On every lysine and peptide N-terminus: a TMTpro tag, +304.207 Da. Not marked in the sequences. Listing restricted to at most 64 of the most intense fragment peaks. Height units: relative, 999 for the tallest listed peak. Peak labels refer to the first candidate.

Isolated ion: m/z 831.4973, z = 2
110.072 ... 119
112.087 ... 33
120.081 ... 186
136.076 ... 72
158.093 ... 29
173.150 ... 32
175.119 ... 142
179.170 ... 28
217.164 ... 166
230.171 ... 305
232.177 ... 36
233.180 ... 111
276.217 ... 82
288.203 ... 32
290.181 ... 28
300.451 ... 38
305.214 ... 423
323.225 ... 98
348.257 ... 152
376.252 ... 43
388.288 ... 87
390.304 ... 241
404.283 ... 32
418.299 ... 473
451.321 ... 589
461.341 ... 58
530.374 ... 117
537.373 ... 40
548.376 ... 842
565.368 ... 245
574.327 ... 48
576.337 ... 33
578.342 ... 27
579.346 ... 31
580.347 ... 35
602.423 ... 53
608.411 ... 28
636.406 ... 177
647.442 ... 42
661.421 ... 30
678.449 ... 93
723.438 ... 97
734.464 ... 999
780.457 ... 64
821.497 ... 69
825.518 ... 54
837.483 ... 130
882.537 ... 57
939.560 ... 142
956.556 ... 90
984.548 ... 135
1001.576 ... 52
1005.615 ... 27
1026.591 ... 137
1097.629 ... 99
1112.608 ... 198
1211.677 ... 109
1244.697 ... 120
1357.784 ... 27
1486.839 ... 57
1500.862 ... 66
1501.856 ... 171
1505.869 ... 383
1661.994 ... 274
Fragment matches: 451.321 = y1, 678.449 = y3, 825.518 = y4, 882.537 = y5, 939.560 = y6, 1026.591 = y7, 1097.629 = y8, 1244.697 = y9, 418.299 = b1, 565.368 = b2, 636.406 = b3, 723.438 = b4, 780.457 = b5, 837.483 = b6, 984.548 = b7, 1112.608 = b8, 1211.677 = b9, 661.421 = y3-NH3, 390.304 = a1, 537.373 = a2, 608.411 = a3, 956.556 = a7, 1661.994 = precursor, 120.081 = imm F, 305.214 = intact tag
Peptide: LFASGGFQVK, probability 99%
Modified residues: only the fixed ones | Chemical formula: C66[13C]14H126N14[15N]4O19 | Calculated mass: 1660.9798 Da | Error: +0.2 ppm | Protein's organism: Homo sapiens | Precursor neutral mass: 1660.980 Da | Order not fixed by the main ion series: none

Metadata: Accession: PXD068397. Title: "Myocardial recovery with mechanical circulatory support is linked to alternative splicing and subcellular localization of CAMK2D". Source species: Homo sapiens. Peptides were produced with trypsin as the protease. For these measurements the instrument was Q Exactive HF-X. Processing: isotope clusters collapsed and converted to charge 1; other peaks left as measured.